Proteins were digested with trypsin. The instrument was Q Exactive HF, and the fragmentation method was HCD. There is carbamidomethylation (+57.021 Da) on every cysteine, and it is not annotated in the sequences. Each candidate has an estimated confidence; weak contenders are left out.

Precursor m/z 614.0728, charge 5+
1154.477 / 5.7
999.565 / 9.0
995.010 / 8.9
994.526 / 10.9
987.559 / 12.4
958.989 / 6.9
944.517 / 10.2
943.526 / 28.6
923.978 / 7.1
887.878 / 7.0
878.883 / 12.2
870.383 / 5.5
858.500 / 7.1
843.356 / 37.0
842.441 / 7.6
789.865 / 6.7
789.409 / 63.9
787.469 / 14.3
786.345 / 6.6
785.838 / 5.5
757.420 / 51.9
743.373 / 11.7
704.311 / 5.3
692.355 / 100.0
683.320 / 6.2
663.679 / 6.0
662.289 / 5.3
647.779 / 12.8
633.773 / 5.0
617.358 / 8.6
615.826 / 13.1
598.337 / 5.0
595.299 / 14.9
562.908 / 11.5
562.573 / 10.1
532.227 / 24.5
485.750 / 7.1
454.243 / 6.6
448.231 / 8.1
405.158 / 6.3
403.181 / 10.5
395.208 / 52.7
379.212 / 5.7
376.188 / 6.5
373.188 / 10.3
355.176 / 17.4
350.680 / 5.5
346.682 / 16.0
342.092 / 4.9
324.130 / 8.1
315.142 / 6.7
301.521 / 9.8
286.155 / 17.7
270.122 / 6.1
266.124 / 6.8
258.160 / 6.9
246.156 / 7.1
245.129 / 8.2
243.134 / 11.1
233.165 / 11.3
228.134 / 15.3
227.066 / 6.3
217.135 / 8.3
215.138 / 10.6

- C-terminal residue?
  Arginine, R.

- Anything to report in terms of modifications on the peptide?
  No reportable modification.

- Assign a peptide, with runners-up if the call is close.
  AHGHEPVDCGPHIYDAQDDYPPFCLR (secure)

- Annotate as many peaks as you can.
  217.135 internal PF-28 | 245.129 internal PF | 266.124 b3 | 315.142 b6^2+ | 324.130 internal GHE | 346.682 y5^2+ | 395.208 y6^2+ | 403.181 b4 | 405.158 internal PFC | 448.231 y3 | 532.227 b5 | 562.573 b15^3+ | 562.908 b15^3+ isotope | 595.299 y4 | 647.779 b12^2+ | 692.355 y5 | 704.311 b13^2+ | 785.838 b14^2+ | 786.345 b14^2+ isotope | 789.409 y6 | 843.356 b15^2+ | 878.883 b16^2+

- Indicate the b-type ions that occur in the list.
  b3, b4, b5, b6, b12, b13, b14, b15 and b16.

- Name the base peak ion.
  For m/z 692.355, the assignment is y5: the last 5 residues (PFCLR), charge 1+.

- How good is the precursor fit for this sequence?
  The calculated m/z equals 614.0710; accordingly, the error equals +3.0 ppm.